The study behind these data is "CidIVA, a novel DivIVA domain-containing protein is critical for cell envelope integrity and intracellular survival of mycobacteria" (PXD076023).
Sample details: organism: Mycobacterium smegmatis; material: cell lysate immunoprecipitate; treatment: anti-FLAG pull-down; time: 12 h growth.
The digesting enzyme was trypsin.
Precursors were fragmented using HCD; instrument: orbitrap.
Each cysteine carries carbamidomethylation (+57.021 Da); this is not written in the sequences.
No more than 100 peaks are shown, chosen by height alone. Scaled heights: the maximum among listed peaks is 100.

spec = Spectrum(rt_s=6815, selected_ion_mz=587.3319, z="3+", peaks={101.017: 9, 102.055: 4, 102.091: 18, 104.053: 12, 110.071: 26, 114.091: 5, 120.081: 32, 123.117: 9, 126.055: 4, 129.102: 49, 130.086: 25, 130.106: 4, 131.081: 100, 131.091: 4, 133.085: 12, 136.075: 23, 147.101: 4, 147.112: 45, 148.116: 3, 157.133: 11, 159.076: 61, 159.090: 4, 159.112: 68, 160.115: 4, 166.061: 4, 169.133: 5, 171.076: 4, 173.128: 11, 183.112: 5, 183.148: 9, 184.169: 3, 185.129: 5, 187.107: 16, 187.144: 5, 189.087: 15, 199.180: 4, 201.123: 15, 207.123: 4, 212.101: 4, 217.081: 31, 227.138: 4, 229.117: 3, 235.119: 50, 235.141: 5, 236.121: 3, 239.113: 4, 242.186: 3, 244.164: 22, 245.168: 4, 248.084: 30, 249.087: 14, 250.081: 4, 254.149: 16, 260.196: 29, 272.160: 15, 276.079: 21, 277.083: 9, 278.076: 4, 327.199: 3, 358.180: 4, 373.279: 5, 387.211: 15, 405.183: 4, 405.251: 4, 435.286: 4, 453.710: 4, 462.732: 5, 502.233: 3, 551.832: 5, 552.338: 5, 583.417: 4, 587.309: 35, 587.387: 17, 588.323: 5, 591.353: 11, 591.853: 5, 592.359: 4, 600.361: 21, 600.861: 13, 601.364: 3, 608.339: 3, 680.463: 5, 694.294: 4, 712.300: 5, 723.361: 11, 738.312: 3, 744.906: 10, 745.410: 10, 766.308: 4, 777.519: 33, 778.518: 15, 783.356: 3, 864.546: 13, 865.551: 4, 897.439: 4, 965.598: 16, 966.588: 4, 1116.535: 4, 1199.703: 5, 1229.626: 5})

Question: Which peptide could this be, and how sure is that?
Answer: {"SALSAMPHTSPPPLILK": "99%"}

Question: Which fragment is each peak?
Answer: 104.05: Imm-M, 110.07: Imm-H, 129.10: y1-H2O, 130.09: y1-NH3, 130.11: y1-H2O iso1, 131.08: a2, 131.09: y1-NH3 iso1, 147.11: y1, 148.12: y1 iso1, 157.13: internal AL-CO, 159.08: b2, 171.08: internal TS-H2O, 173.13: internal LS-CO, 183.11: internal LS-H2O, 185.13: internal AL, 187.14: y3(2+), 189.09: internal TS, 201.12: internal LS, 207.12: internal PH-CO, 235.12: internal PH, 236.12: internal PH iso1, 239.11: internal HT, 242.19: y2-H2O, 244.16: a3, 245.17: a3 iso1, 254.15: b3-H2O, 260.20: y2, 272.16: b3, 373.28: y3, 405.25: internal PPPL, 551.83: y10(2+), 552.34: y10(2+) iso1, 583.42: y5, 591.35: y11-H2O(2+), 591.85: y11-H2O(2+) iso1, 592.36: y11-H2O(2+) iso2, 600.36: y11(2+), 600.86: y11(2+) iso1, 601.36: y11(2+) iso2, 680.46: y6, 744.91: y14(2+), 745.41: y14(2+) iso1, 777.52: y7, 778.52: y7 iso1, 864.55: y8, 865.55: y8 iso1, 965.60: y9, 1199.70: y11

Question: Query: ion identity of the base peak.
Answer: The peak at m/z 131.081 belongs to a2, i.e. the first 2 residues (SA), charge 1+, minus CO.